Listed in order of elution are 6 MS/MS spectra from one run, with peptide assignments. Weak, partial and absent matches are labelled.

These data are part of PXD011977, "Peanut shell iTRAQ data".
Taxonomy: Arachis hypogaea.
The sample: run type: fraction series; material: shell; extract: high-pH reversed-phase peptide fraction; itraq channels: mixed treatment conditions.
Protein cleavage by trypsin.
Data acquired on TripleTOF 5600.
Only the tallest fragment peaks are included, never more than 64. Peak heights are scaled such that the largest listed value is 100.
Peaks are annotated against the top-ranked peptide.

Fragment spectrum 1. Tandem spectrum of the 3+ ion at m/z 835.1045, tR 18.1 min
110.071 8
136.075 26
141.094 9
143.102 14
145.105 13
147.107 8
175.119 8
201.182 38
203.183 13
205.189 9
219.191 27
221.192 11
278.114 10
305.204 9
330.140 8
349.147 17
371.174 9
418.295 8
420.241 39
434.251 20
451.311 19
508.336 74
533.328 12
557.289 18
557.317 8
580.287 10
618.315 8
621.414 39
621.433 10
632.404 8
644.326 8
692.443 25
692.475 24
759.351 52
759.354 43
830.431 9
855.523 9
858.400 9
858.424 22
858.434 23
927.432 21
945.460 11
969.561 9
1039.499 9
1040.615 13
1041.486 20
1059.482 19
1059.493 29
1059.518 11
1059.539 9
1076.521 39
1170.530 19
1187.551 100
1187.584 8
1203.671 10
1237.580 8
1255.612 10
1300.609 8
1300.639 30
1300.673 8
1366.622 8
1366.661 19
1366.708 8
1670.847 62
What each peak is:
451.311 → y1
508.336 → y2
621.433 → y3
855.523 → y5
969.561 → y6
1040.615 → y7
1203.671 → y8
420.241 → b1
557.289 → b2
644.326 → b3
759.354 → b4
858.424 → b5
945.460 → b6
1059.493 → b7
1187.551 → b8
1300.639 → b9
371.174 → b4-H2O^2
927.432 → b6-H2O
1041.486 → b7-H2O
1170.530 → b8-NH3
830.431 → a5
278.114 → int NY
330.140 → int SNQ
349.147 → int YAN
110.071 → imm. H
136.075 → imm. Y
Proposed sequence: (itraq8)-DHSDVSNQLYANYAIGK(itraq8), confident, 99%
Formula: C96[13C]14H171N29[15N]2O35; Mass error: -1.9 ppm; Residues whose order the peaks leave open: Y13-A14

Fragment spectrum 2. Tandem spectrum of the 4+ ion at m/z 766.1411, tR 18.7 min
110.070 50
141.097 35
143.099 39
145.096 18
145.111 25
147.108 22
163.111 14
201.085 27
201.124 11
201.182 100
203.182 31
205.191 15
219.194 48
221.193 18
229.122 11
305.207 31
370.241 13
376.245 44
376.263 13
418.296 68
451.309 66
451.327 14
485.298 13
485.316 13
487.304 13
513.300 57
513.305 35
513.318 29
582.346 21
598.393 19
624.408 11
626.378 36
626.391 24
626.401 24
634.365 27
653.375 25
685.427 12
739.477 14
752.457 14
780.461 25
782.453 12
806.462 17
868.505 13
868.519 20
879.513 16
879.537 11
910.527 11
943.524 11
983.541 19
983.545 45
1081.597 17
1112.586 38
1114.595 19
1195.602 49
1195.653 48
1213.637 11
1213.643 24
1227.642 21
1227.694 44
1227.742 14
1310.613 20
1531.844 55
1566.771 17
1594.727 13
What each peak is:
451.309 → y1
582.346 → y2
782.453 → y4
910.527 → y6
634.365 → b3
806.462 → b5
943.524 → b6
1195.602 → b8
1310.613 → b9
1594.727 → b11
110.070 → imm. H
305.207 → whole tag
Proposed sequence: (itraq8)-TLDTAHHDDFHQPNFAGASIMK(itraq8), fairly confident, 90%
Formula: C121[13C]14H205N37[15N]2O40S; Mass error: +0.5 ppm; Residues whose order the peaks leave open: T1-D3, T4-A5, H7-D8, F10-H11, Q12-A16, G17-A18, S19-I20

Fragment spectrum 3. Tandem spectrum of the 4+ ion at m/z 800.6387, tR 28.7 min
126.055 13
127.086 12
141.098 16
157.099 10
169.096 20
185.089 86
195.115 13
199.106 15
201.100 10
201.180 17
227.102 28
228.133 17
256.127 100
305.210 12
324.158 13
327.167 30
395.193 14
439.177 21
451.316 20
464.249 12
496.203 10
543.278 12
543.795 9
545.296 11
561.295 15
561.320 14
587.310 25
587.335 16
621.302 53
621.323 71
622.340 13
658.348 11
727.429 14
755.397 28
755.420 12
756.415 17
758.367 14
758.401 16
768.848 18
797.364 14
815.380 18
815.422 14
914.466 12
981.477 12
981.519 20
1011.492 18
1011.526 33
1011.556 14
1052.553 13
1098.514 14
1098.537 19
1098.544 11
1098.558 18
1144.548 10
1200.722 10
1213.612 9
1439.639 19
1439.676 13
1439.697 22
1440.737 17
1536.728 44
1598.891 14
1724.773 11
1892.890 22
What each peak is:
621.323 → y5
758.367 → y6
914.466 → y8
1011.526 → y9
1098.558 → y10
1439.676 → y13
1536.728 → y14
797.364 → y15^2
1724.773 → y16
1892.890 → y18
185.089 → b2
256.127 → b3
327.167 → b4
157.099 → a2
228.133 → a3
324.158 → int PEP
395.193 → int PAPE
464.249 → int PPTPA
Proposed sequence: (ac)-AAAAPPPPPTPAPEPAMGPPEDSPVGHPMFAR, fairly confident, 90%
Formula: C144H215N37O42S2; Mass error: -0.3 ppm; Residues whose order the peaks leave open: A1-A2, P5-E14, P15-A16, P20-D22, V25-G26, P28-R32

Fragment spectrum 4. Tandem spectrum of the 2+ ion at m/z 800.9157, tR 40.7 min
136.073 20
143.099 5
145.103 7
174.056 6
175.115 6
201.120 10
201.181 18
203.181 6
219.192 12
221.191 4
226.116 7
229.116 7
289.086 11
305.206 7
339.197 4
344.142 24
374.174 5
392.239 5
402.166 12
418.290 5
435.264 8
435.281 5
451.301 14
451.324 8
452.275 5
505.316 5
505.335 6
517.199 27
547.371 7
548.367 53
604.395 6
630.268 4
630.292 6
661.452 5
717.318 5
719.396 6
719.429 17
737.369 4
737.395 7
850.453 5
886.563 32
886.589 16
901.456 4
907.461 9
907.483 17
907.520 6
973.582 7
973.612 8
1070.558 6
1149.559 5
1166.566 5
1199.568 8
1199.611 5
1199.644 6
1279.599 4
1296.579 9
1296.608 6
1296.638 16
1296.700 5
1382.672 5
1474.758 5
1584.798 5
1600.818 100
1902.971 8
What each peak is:
435.264 → y3
1149.559 → y9
452.275 → b1
1166.566 → b7
1600.818 → precursor
Proposed sequence: (itraq8)-FEELNNDLFR, tentative, 60%

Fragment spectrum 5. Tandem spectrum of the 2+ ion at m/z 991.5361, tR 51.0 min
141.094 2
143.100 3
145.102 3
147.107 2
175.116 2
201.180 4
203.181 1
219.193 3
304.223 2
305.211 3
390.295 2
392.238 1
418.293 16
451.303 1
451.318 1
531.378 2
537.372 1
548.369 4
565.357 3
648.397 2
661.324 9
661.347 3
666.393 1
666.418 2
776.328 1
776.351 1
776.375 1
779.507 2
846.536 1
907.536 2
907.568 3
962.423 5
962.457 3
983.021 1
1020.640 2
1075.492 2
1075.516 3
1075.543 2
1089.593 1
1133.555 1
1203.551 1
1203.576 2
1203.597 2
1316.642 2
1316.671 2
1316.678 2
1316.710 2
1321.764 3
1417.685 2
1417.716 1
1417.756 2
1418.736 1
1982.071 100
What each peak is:
175.116 → y1
661.324 → y6
776.351 → y7
962.423 → y8
1075.516 → y9
1203.576 → y10
1316.671 → y11
1417.716 → y12
418.293 → b1
565.357 → b2
666.418 → b3
779.507 → b4
907.568 → b5
1020.640 → b6
1321.764 → b8
648.397 → b3-H2O
390.295 → a1
537.372 → a2
983.021 → precursor-NH3^2
1982.071 → precursor
305.211 → whole tag
Proposed sequence: (itraq8)-LFTLQIWDTAGQER, confident, 99%
Formula: C83[13C]7H140N23[15N]O26; Mass error: +0.0 ppm; Residues whose order the peaks leave open: T9-E13

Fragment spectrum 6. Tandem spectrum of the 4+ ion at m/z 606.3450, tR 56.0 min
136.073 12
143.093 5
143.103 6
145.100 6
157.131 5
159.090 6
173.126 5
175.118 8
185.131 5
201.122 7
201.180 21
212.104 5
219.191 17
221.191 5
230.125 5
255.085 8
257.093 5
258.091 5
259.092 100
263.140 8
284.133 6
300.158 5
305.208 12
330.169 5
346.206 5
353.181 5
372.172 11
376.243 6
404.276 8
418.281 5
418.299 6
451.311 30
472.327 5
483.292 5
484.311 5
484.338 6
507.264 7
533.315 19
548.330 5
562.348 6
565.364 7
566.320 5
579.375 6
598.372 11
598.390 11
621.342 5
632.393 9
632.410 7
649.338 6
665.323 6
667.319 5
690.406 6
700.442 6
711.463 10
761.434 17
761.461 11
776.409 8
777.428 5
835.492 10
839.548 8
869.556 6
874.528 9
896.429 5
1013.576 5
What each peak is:
451.311 → y1
579.375 → y2
404.276 → b1
533.315 → b2
632.393 → b3
761.434 → b4
874.528 → b5
562.348 → y2-NH3
690.406 → y3-NH3
Proposed sequence: (itraq8)-VEVELQEALASLEQQK(itraq8), fairly confident, 90%
Formula: C92[13C]14H180N26[15N]2O35; Mass error: -2.8 ppm; Residues whose order the peaks leave open: Q6-Q14